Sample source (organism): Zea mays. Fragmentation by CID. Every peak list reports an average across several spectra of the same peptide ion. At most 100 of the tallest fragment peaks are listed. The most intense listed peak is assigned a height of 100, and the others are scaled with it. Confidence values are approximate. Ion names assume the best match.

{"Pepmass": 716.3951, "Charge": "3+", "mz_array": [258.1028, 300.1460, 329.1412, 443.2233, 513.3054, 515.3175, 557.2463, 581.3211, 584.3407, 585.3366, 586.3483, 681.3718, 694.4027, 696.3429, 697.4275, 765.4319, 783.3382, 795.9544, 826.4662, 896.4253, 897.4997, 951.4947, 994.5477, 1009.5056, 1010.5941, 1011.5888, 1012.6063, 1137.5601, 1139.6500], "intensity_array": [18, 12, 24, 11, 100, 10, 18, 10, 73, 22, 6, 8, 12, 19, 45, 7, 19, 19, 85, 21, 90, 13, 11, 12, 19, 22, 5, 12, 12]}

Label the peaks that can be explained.
b3	258.1028
int ALD	300.1460
b4	329.1412
y5	513.3054
b6	557.2463
int PELLQ	581.3211
y6	584.3407
y6+i	585.3366
y6+2i	586.3483
int PELLQL	694.4027
y7	697.4275
b8	783.3382
y15^2	795.9544
y8	826.4662
b9	896.4253
y9	897.4997
b10	1009.5056
y10	1010.5941
y10+i	1011.5888
y10+2i	1012.6063
b11	1137.5601

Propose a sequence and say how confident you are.
DAAALDPELLQLAELAPGALR
Probability: 0.99
Alternative assignments: none

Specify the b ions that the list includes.
b3, b4, b6, b8, b9, b10 and b11.

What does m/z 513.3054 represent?
The signal at m/z 513.3054 corresponds to y5, namely the last 5 residues (PGALR), charge 1+.